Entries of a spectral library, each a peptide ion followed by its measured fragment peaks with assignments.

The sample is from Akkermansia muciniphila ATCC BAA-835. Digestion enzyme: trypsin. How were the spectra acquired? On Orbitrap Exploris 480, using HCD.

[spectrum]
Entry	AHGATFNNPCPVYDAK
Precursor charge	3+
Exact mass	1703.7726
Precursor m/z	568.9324
peak,Product m/z,Abund (%),assignment
1,110.07,11,Imm-H
2,120.08,58,Imm-F
3,129.10,18,y1-H2O
4,147.11,10,y1
5,169.13,9,int. PV-CO
6,173.07,15,int. PC-CO
7,197.13,8,int. PV
8,201.07,15,int. PC
9,209.10,22,b2
10,218.15,26,y2
11,219.15,35,
12,247.14,8,
13,266.12,7,b3
14,333.18,10,y3
15,337.16,10,b4
16,346.68,12,y6²⁺
17,398.67,8,b8-NH3²⁺
18,407.19,11,b8²⁺
19,420.20,11,b5-H2O
20,438.21,18,b5
21,446.71,11,y8²⁺
22,475.22,20,int. PVYD
23,486.71,10,
24,496.24,23,y4
25,546.25,8,int. PVYDA
26,547.25,7,
27,557.28,8,a6
28,567.27,10,b6-H2O
29,585.28,21,b6
30,588.27,7,
31,692.36,100,y6
32,699.32,37,b7
33,721.83,13,
34,730.84,19,
35,795.37,23,y7
36,796.35,23,
37,813.36,40,b8
38,873.40,22,
39,892.42,44,y8
40,974.44,10,
Confidence in the match: high

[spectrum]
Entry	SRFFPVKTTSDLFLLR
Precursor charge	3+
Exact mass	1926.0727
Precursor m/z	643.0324
peak,Product m/z,Abund (%),assignment
1,102.06,19,
2,104.05,11,
3,110.07,13,
4,120.08,45,Imm-F
5,129.10,100,
6,136.08,25,
7,143.12,9,
8,157.13,10,
9,175.12,20,y1
10,185.13,12,
11,215.14,14,
12,451.26,16,
13,482.27,26,b8²⁺
14,538.28,54,b4
15,548.35,18,y4
16,555.29,15,
17,586.86,13,
18,597.35,12,y10²⁺
19,615.87,16,
20,633.82,12,b11²⁺
21,637.03,19,p-H2O³⁺
22,661.44,27,y5
23,673.38,22,
24,673.87,13,
25,700.38,25,
26,706.40,47,a6
27,734.40,87,b6
28,737.90,25,
29,751.42,21,
30,776.47,21,y6
31,793.42,10,
32,802.25,12,
33,802.45,12,
34,802.92,9,
35,862.50,40,b7
36,863.50,62,y7
37,964.55,54,y8
38,1065.60,63,y9
39,1116.58,12,
40,1193.69,13,y10
Confidence in the match: high

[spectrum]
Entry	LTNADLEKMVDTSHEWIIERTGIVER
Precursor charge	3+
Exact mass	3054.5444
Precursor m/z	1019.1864
peak,Product m/z,Abund (%),assignment
1,113.25,19,
2,113.27,14,
3,113.28,37,
4,113.32,25,
5,129.10,16,
6,175.12,28,y1
7,215.14,12,b2
8,329.18,12,b3
9,400.22,10,b4
10,415.75,11,y7²⁺
11,515.24,32,b5
12,628.33,14,b6
13,686.39,19,y11²⁺
14,757.37,16,b7
15,847.77,10,
16,886.45,24,
17,909.80,16,y23³⁺
18,913.48,70,y15²⁺
19,947.81,43,y24³⁺
20,970.99,47,y16²⁺
21,975.82,10,
22,976.50,11,
23,981.50,32,y25³⁺
24,999.51,10,
25,1007.53,10,
26,1007.85,14,
27,1013.19,35,p-H2O³⁺
28,1013.52,98,p-NH3³⁺
29,1016.52,17,b9
30,1086.06,100,y18²⁺
31,1150.10,89,y19²⁺
32,1180.74,16,
33,1205.61,10,y20-H2O²⁺
34,1214.62,65,y20²⁺
35,1230.60,15,b11
36,1271.17,38,y21²⁺
37,1328.68,34,y22²⁺
38,1364.20,12,y23²⁺
39,1364.69,22,y23²⁺ 13C
40,1421.22,16,y24²⁺
Confidence in the match: high

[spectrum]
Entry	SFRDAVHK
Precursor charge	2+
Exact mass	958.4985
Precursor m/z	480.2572
peak,Product m/z,Abund (%),assignment
1,101.11,5,Imm-K
2,110.07,70,Imm-H
3,120.08,8,Imm-F
4,129.10,51,y1-H2O
5,130.09,27,y1-NH3
6,136.08,10,
7,147.11,44,y1
8,156.08,7,
9,201.12,27,
10,207.11,7,a2
11,229.12,8,
12,266.16,14,y2-H2O
13,284.17,21,y2
14,294.18,8,
15,365.22,5,
16,366.73,9,
17,393.21,31,
18,398.23,7,
19,407.20,15,b7²⁺
20,416.21,30,
21,423.27,8,
22,462.24,5,
23,471.25,43,p-H2O²⁺
24,473.27,4,
25,503.32,7,
26,506.23,8,b4
27,553.26,5,
28,577.27,14,b5
29,586.35,6,
30,631.41,7,
31,648.35,38,a6
32,650.32,4,
33,676.34,100,b6
34,698.40,6,
35,701.38,6,
36,732.46,23,
37,785.41,17,a7
38,813.40,45,b7
39,830.42,4,
40,831.41,28,
Confidence in the match: high